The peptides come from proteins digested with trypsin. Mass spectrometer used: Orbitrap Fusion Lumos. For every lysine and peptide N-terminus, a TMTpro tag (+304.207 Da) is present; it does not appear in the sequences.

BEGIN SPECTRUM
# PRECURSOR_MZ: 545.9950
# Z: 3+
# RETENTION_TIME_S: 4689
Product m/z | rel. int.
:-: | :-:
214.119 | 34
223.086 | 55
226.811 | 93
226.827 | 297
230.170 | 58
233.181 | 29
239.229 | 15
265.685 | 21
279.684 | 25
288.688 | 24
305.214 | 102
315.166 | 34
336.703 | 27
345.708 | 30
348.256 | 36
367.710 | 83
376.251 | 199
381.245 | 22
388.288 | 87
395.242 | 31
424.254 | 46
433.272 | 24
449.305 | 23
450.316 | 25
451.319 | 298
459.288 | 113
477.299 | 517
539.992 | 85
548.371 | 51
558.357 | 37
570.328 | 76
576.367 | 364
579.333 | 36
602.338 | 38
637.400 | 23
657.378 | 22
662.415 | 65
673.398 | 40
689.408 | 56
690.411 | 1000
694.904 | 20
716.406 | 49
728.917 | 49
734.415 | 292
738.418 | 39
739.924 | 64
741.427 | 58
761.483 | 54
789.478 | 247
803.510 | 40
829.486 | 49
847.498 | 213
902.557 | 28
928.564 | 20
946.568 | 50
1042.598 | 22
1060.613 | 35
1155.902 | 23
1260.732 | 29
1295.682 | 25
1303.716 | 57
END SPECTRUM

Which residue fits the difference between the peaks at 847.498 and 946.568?
Gap of 99.070 observed, consistent with residue mass 99.068 for valine (V).

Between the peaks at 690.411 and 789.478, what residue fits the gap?
The two peaks differ by 99.067; this matches valine (V), residue mass 99.068.

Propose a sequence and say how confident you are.
ATVNVLN[Ammonia-loss]WK, 90%

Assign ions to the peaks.
451.319 is y1 | 637.400 is y2 | 734.415 is y3 | 367.710 is y3++ | 847.498 is y4 | 424.254 is y4++ | 946.568 is y5 | 1060.613 is y6 | 1260.732 is y8 | 376.251 is b1 | 477.299 is b2 | 576.367 is b3 | 690.411 is b4 | 789.478 is b5 | 902.557 is b6 | 716.406 is y3-H2O | 829.486 is y4-H2O | 459.288 is b2-H2O | 558.357 is b3-H2O | 348.256 is a1 | 449.305 is a2 | 548.371 is a3 | 662.415 is a4 | 761.483 is a5 | 539.992 is prec-H2O+++ | 214.119 is int(VN) | 315.166 is int(TVN) | 305.214 is cleaved tag

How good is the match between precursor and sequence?
Taking 545.9953 as the calculated m/z, the error equals -0.6 ppm.